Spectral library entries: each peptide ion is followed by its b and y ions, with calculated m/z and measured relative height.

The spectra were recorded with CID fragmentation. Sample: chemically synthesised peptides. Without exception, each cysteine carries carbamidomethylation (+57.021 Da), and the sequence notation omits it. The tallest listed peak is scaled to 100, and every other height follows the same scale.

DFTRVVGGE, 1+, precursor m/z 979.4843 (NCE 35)
361.172 1 y4+
364.150 1 b3+
460.240 1 y5+
520.251 6 b4+
616.341 2 y6+
619.320 3 b5+
717.389 5 y7+
718.388 3 b6+
775.410 2 b7+
832.431 10 b8+
864.457 100 y8+

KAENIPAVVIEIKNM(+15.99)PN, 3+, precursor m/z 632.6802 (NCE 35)
200.139 1 b2+
222.116 1 b4++
230.114 12 y2+
310.147 1 y5++
327.184 1 b6++
329.182 1 b3+
362.703 1 b7++
366.689 1 y6++
377.149 3 y3+
412.237 4 b8++
431.210 2 y7++
443.225 1 b4+
461.771 23 b9++
487.752 14 y8++
491.192 4 y4+
518.313 18 b10++
537.287 5 y9++
556.309 18 b5+
582.835 39 b11++
619.287 28 y5+
622.339 1 y11++
639.377 4 b12++
653.362 1 b6+
670.866 1 y12++
703.424 6 b13++
724.399 4 b7+
727.408 1 y13++
732.371 32 y6+
760.446 6 b14++
784.429 1 y14++
823.467 18 b8+
833.963 100 b15++
848.951 1 y15++
861.413 25 y7+
882.490 1 b16++
884.469 2 y16++
922.536 27 b9+
974.498 8 y8+
1035.620 3 b10+
1073.566 1 y9+
1164.662 3 b11+
1172.634 1 y10+
1277.746 1 b12+

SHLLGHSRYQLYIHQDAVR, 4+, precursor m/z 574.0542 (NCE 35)
173.116 1 y3++
175.119 1 y1+
225.098 12 b2+
226.137 2 b4++
242.461 1 y6+++
254.648 1 b5++
274.187 1 y2+
280.156 1 y7+++
294.659 1 y5++
323.177 1 b6++
334.510 1 y8+++
338.182 10 b3+
345.224 5 y3+
351.186 1 b9+++
363.188 6 y6++
372.205 1 y9+++
393.872 1 b10+++
419.730 1 y7++
431.567 1 b11+++
444.744 1 b8++
451.266 3 b4+
460.251 5 y4+
469.246 1 y11+++
485.921 3 b12+++
501.262 2 y8++
508.288 3 b5+
521.279 3 y12+++
526.275 3 b9++
550.290 4 y13+++
569.302 2 b14+++
588.310 8 y5+
590.305 3 b10++
595.976 5 y14+++
614.983 28 y15+++
645.347 3 b6+
646.847 4 b11++
650.331 5 b16+++
652.678 18 y16+++
690.373 100 y17+++
703.365 2 y11++
707.033 1 b18+++
725.369 6 y6+
728.378 10 b12++
732.379 1 b7+
781.415 1 y12++
784.920 10 b13++
824.931 1 y13++
838.453 1 y7+
853.450 3 b14++
888.480 1 b8+
893.461 1 y14++
917.479 1 b15++
921.972 2 y15++
1001.516 1 y8+
1051.543 1 b9+
1114.600 1 y9+
1179.602 1 b10+
1242.659 1 y10+
1292.686 1 b11+
1455.749 1 b12+
1568.833 1 b13+

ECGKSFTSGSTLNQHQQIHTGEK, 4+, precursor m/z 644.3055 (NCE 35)
238.102 1 b4++
271.480 1 y7+++
276.155 1 y2+
286.145 1 y5++
290.081 1 b2+
314.166 1 y8+++
333.177 1 y3+
347.102 1 b3+
355.152 1 b6++
402.539 1 y10+++
405.676 1 b7++
434.225 1 y4+
440.553 2 y11+++
449.192 1 b8++
475.197 1 b4+
478.248 3 y12+++
511.930 6 y13+++
521.219 2 b10++
539.275 9 y9++
540.941 9 y14+++
545.579 3 b15+++
559.948 10 y15+++
562.229 2 b5+
571.283 5 y5+
571.743 5 b11++
588.265 9 b16+++
588.959 18 y16+++
603.305 5 y10++
622.642 15 y17+++
628.285 6 b12++
630.951 100 b17+++
660.326 20 y11++
668.646 1 b18+++
684.367 1 y6+
685.306 1 b13++
700.675 2 y19+++
709.297 3 b6+
714.332 1 b19+++
716.868 23 y12++
748.015 1 b20+++
749.336 1 b14++
762.380 10 y21+++
767.392 17 y13++
810.036 6 b22+++
810.345 6 b7+
810.908 17 y14++
812.426 6 y7+
815.724 1 y22+++
839.419 20 y15++
881.894 1 b16++
882.935 22 y16++
897.377 1 b8+
940.485 1 y8+
954.399 1 b9+
1041.431 1 b10+
1050.509 1 y19++
1077.544 2 y9+
1114.556 1 y20++
1142.478 1 b11+
1214.551 1 b22++

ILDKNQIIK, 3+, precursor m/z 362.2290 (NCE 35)
130.602 1 y2++
147.113 1 y1+
187.144 1 y3++
227.175 10 b2+
235.652 1 b4++
251.173 1 y4++
260.197 2 y2+
292.674 1 b5++
308.195 1 y5++
342.202 1 b3+
356.703 2 b6++
372.242 4 y6++
373.281 1 y3+
413.245 1 b7++
429.756 100 y7++
470.297 1 b4+
486.298 49 y8++
501.340 1 y4+
584.340 1 b5+
615.382 1 y5+
712.399 2 b6+
743.477 1 y6+
825.483 1 b7+

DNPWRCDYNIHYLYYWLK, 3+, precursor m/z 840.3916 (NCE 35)
260.197 5 y2+
305.173 2 y4++
327.130 6 b3+
415.174 1 b6++
443.247 3 y6++
446.276 8 y3+
513.209 4 b4+
554.219 9 b8++
593.308 42 y8++
609.340 18 y4+
611.241 12 b9++
669.310 30 b5+
736.312 62 b11++
772.403 30 y5+
788.403 100 y11++
817.844 59 b12++
829.341 23 b6+
874.386 19 b13++
885.487 64 y6+
925.932 24 y13++
944.368 48 b7+
955.918 38 b14++
1048.550 86 y7+
1097.022 10 y15++
1107.431 17 b8+
1145.549 16 y16++
1185.609 42 y8+
1187.031 40 b17++
1202.570 2 y17++
1221.474 23 b9+
1298.693 3 y9+
1334.558 59 b10+
1412.736 3 y10+
1471.617 2 b11+
1575.799 2 y11+
1634.681 2 b12+
1747.765 1 b13+

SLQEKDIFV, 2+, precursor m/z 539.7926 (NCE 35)
201.123 18 b2+
265.155 53 y2+
311.184 1 y5++
329.182 6 b3+
351.177 1 b6++
378.239 1 y3+
407.719 3 b7++
439.735 95 y7++
458.225 12 b4+
481.253 94 b8++
493.266 3 y4+
496.277 3 y8++
586.320 9 b5+
621.361 9 y5+
701.346 4 b6+
750.403 26 y6+
814.430 100 b7+
878.462 36 y7+
961.499 76 b8+